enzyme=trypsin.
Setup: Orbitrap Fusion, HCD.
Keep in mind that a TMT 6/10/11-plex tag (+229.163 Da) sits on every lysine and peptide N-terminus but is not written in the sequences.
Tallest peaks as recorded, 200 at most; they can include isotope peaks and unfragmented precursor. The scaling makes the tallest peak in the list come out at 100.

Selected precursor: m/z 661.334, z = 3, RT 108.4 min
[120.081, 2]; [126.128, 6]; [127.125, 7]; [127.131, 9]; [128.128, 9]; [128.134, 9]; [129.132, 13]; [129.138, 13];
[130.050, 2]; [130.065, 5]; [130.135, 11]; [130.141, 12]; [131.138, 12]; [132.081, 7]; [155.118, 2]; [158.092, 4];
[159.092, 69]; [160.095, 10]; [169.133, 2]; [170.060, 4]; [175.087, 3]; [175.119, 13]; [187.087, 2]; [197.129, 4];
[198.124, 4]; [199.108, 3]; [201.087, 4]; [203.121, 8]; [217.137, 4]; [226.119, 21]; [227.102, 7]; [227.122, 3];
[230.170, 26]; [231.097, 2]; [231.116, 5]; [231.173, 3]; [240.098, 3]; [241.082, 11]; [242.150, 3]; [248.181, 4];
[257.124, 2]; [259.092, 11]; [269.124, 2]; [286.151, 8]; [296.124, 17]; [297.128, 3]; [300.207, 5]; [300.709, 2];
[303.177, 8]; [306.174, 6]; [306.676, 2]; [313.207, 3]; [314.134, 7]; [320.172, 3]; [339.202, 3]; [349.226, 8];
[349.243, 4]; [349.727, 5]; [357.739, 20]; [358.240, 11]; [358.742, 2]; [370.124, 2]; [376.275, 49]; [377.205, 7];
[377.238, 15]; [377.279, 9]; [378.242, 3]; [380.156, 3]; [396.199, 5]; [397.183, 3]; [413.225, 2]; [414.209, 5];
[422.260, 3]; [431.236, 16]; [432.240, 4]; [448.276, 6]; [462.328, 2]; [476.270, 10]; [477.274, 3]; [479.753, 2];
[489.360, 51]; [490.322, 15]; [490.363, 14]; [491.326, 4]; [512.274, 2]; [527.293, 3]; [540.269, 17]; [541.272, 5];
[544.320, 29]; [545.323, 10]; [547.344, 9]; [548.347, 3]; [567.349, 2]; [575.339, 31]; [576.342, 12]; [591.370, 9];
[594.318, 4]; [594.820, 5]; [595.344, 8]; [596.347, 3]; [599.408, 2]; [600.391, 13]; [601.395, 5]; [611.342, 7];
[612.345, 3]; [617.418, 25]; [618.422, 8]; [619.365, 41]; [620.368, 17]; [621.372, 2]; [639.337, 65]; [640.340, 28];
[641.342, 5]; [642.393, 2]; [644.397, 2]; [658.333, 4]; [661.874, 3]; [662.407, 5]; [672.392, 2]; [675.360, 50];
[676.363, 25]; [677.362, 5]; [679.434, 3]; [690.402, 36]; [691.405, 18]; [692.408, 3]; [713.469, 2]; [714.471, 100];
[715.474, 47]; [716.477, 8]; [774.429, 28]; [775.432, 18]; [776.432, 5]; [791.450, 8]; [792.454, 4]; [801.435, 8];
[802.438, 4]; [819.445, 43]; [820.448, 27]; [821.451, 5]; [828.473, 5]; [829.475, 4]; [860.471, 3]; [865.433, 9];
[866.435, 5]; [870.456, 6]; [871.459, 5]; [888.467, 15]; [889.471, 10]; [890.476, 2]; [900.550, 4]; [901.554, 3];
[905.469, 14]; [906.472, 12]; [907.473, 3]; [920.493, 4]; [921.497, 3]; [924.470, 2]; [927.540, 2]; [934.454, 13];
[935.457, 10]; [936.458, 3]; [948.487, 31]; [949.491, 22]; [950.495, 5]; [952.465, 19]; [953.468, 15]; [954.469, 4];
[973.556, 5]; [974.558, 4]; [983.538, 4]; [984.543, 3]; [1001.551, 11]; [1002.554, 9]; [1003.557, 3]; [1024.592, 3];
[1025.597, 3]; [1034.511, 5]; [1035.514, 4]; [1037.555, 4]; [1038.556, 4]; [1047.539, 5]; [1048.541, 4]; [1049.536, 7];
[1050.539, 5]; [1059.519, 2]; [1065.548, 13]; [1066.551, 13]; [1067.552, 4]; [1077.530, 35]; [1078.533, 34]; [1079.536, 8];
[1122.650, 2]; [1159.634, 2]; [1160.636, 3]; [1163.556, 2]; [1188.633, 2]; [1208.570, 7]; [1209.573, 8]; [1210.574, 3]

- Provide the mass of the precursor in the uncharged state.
  1980.980 Da; that is (m/z − 1.00728) times 3.

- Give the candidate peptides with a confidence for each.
  FLEAEEEMVMLQQR
Estimated confidence: near certain, 99%

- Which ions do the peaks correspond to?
  120.081 immonium F | 126.128 reporter ion | 127.125 reporter ion | 127.131 reporter ion | 128.128 reporter ion | 128.134 reporter ion | 129.132 reporter ion | 129.138 reporter ion | 130.135 reporter ion | 130.141 reporter ion | 131.138 reporter ion | 158.092 y1-NH3 | 175.119 y1 | 230.170 tag ion | 231.173 tag ion iso1 | 286.151 y2-NH3 | 303.177 y2 | 349.243 a1 | 377.238 b1 | 378.242 b1 iso1 | 413.225 y3-H2O | 414.209 y3-NH3 | 431.236 y3 | 432.240 y3 iso1 | 462.328 a2 | 490.322 b2 | 491.326 b2 iso1 | 527.293 y4-NH3 | 544.320 y4 | 545.323 y4 iso1 | 591.370 a3 | 619.365 b3 | 620.368 b3 iso1 | 621.372 b3 iso2 | 658.333 y5-NH3 | 662.407 a4 | 672.392 b4-H2O | 675.360 y5 | 676.363 y5 iso1 | 677.362 y5 iso2 | 690.402 b4 | 691.405 b4 iso1 | 692.408 b4 iso2 | 774.429 y6 | 775.432 y6 iso1 | 776.432 y6 iso2 | 791.450 a5 | 792.454 a5 iso1 | 801.435 b5-H2O | 802.438 b5-H2O iso1 | 819.445 b5 | 820.448 b5 iso1 | 821.451 b5 iso2 | 905.469 y7 | 906.472 y7 iso1 | 907.473 y7 iso2 | 920.493 a6 | 921.497 a6 iso1 | 948.487 b6 | 949.491 b6 iso1 | 950.495 b6 iso2 | 1034.511 y8 | 1035.514 y8 iso1 | 1049.536 a7 | 1050.539 a7 iso1 | 1059.519 b7-H2O | 1077.530 b7 | 1078.533 b7 iso1 | 1079.536 b7 iso2 | 1163.556 y9 | 1208.570 b8 | 1209.573 b8 iso1 | 1210.574 b8 iso2

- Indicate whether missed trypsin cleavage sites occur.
  No missed cleavages.

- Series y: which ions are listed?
  y1, y2, y3, y4, y5, y6, y7, y8 and y9.

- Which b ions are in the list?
  b1, b2, b3, b4, b5, b6, b7 and b8.